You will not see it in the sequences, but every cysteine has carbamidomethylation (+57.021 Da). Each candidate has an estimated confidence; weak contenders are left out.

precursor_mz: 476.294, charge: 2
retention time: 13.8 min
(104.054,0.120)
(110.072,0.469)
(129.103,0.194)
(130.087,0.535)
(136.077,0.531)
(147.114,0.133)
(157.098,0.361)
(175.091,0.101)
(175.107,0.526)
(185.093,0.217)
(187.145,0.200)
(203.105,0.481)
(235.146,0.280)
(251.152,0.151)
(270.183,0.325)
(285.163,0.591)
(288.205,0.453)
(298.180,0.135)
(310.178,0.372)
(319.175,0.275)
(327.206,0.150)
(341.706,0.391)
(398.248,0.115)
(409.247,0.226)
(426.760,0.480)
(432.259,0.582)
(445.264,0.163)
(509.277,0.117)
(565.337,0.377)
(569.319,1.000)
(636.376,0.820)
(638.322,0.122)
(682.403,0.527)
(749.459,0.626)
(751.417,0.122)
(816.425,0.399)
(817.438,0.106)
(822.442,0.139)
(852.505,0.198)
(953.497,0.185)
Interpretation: VGILHLGSR
Match confidence: very strong, 99%
Molecular formula: C42H74N14O11; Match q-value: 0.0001; Protein: X antigen family member 1 (XAGE1A, Q9HD64); Location: 13-21; Observed mass: 950.573 Da; Order not fixed by the main ion series: G7-R9
Fragment assignments: immonium H at 110.072, a2 at 129.103, b2 at 157.098, int. LH at 251.152, b3 at 270.183, y5^2+ at 285.163, y3 at 319.175, y6^2+ at 341.706, y7^2+ at 398.248, y8^2+ at 426.760, y4 at 432.259, y5 at 569.319, y6 at 682.403, y8 at 852.505

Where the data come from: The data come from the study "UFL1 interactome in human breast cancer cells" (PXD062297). The sample derives from Homo sapiens. Anti-Flag magnetic bead immunoprecipitation from NETN lysates, SDS-PAGE, Coomassie-stained lanes excised, in-gel trypsin digestion, peptides in 0.5% formic acid; nanoLC (EASY-nLC 1000) on Q Exactive Plus. Experimental condition: strain: MDA-MB-231; material: cells; genotype: stable expression of Flag-UFL1; treatment: MG132; anti-Flag pull-down of Flag-UFL1; time: 6 h MG132; extract: anti-Flag immunoprecipitate, in-gel tryptic digest. Peptides were produced with trypsin as the protease. Fragmentation was done with HCD.